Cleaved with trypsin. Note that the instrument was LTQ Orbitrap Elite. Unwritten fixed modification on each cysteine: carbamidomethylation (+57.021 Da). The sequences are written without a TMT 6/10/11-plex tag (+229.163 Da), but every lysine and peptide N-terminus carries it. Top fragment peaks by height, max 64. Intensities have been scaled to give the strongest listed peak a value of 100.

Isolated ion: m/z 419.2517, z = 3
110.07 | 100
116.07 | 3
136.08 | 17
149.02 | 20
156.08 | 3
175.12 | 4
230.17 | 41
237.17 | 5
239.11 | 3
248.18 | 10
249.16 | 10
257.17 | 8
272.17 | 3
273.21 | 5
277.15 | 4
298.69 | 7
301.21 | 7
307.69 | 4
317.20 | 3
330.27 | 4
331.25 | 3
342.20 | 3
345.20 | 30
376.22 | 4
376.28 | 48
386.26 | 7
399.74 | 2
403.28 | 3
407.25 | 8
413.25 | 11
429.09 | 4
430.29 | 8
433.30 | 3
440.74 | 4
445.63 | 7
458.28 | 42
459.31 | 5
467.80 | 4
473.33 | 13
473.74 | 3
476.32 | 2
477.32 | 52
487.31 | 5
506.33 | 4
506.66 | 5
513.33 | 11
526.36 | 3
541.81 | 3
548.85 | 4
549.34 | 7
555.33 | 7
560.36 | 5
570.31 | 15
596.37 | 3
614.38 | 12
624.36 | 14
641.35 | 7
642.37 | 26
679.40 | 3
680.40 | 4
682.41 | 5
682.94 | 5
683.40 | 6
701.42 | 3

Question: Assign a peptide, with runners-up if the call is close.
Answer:
- DLPSHTK - 99%

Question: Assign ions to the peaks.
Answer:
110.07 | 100 immonium H
116.07 | 3 none
136.08 | 17 none
149.02 | 20 none
156.08 | 3 none
175.12 | 4 none
230.17 | 41 cleaved tag
237.17 | 5 none
239.11 | 3 int(HT)
248.18 | 10 none
249.16 | 10 none
257.17 | 8 none
272.17 | 3 none
273.21 | 5 none
277.15 | 4 none
298.69 | 7 y3-H2O 2+
301.21 | 7 none
307.69 | 4 y3 2+
317.20 | 3 a1
330.27 | 4 none
331.25 | 3 none
342.20 | 3 y4-H2O 2+
345.20 | 30 b1
376.22 | 4 none
376.28 | 48 y1
386.26 | 7 none
399.74 | 2 y5 2+
403.28 | 3 none
407.25 | 8 none
413.25 | 11 precursor-H2O 3+
429.09 | 4 none
430.29 | 8 a2
433.30 | 3 none
440.74 | 4 b6 2+
445.63 | 7 none
458.28 | 42 b2
459.31 | 5 y2-H2O
467.80 | 4 none
473.33 | 13 none
473.74 | 3 none
476.32 | 2 none
477.32 | 52 y2
487.31 | 5 none
506.33 | 4 none
506.66 | 5 none
513.33 | 11 none
526.36 | 3 none
541.81 | 3 none
548.85 | 4 none
549.34 | 7 none
555.33 | 7 b3
560.36 | 5 none
570.31 | 15 none
596.37 | 3 y3-H2O
614.38 | 12 y3
624.36 | 14 b4-H2O
641.35 | 7 none
642.37 | 26 b4
679.40 | 3 none
680.40 | 4 none
682.41 | 5 none
682.94 | 5 none
683.40 | 6 y4-H2O
701.42 | 3 y4

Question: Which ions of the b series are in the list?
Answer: b1, b2, b3, b4 and b6.

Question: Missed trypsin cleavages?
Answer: None present.